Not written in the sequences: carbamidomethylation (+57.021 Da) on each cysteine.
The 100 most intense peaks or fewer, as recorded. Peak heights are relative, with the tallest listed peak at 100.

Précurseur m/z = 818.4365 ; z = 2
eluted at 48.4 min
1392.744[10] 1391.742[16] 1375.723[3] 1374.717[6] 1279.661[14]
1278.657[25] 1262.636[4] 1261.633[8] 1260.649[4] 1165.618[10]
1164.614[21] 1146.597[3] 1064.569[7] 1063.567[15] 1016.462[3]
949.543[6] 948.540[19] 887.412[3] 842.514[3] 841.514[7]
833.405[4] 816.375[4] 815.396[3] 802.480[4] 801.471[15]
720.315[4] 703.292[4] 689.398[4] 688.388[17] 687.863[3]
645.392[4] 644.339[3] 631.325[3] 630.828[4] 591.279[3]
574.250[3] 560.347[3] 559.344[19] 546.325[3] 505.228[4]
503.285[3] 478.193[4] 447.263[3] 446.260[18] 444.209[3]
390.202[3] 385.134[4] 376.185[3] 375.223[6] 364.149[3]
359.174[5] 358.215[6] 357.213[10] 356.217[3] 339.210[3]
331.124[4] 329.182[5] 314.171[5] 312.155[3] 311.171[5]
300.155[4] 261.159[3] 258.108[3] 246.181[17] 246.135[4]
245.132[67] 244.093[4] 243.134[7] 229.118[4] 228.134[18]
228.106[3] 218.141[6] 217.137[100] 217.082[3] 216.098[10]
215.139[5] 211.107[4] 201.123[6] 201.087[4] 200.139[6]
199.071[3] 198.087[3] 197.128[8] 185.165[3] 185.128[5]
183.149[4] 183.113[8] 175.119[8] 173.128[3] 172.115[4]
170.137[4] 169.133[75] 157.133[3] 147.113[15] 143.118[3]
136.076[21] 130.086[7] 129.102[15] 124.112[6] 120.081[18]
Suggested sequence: LMLNTDFLELAEVK
Confidence: 0.99
Elemental formula: C74H122N16O23S
Calculated mass: 1634.8589 Da
Share of listed intensity explained: 73%
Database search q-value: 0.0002
Taxon: Coprothermobacter proteolyticus
Neutral mass: 1634.858 Da
Residues the ladder does not order: L1-M2
Peaks accounted for:
m/z 147.11: y_1
m/z 246.18: y_2
m/z 375.22: y_3
m/z 446.26: y_4
m/z 559.34: y_5
m/z 688.39: y_6
m/z 801.47: y_7
m/z 948.54: y_8
m/z 1063.57: y_9
m/z 1164.61: y_10
m/z 1278.66: y_11
m/z 1391.74: y_12
m/z 245.13: b_2
m/z 129.10: y_1-H2O
m/z 130.09: y_1-NH3
m/z 357.21: y_3-H2O
m/z 1146.60: y_10-H2O
m/z 1260.65: y_11-H2O
m/z 630.83: y_11-H2O^2
m/z 1374.72: y_12-NH3
m/z 687.86: y_12-NH3^2
m/z 217.14: a_2
m/z 157.13: int. LA-CO
m/z 185.13: int. LA
m/z 198.09: int. NT-H2O
m/z 199.07: int. TD-H2O
m/z 200.14: int. LN-CO
m/z 201.09: int. AE
m/z 201.12: int. EV-CO
m/z 211.11: int. EV-H2O
m/z 215.14: int. LE-CO
m/z 216.10: int. NT
m/z 217.08: int. TD
m/z 228.13: int. LN
m/z 229.12: int. EV
m/z 243.13: int. LE
m/z 261.16: int. FL
m/z 300.16: int. AEV
m/z 311.17: int. LNT-H2O
m/z 314.17: int. ELA
m/z 329.18: int. LNT
m/z 331.12: int. NTD
m/z 356.22: int. LEL
m/z 359.17: int. MLN
m/z 364.15: int. TDF
m/z 376.19: int. DFL
m/z 390.20: int. FLE
m/z 444.21: int. LNTD
m/z 478.19: int. NTDF
m/z 503.29: int. FLEL
m/z 505.23: int. DFLE
m/z 120.08: Imm-F
m/z 218.14: a_2 M+1
m/z 246.14: b_2 M+1
m/z 447.26: y_4 M+1
m/z 560.35: y_5 M+1
m/z 631.33: y_11-H2O^2 M+1
m/z 802.48: y_7 M+1
m/z 949.54: y_8 M+1
m/z 1064.57: y_9 M+1
m/z 1165.62: y_10 M+1
m/z 1279.66: y_11 M+1
m/z 1375.72: y_12-NH3 M+1
m/z 1392.74: y_12 M+1

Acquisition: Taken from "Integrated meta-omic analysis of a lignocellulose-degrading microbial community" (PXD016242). Protease for the digest: trypsin. Note that the data were acquired on Q Exactive with HCD fragmentation.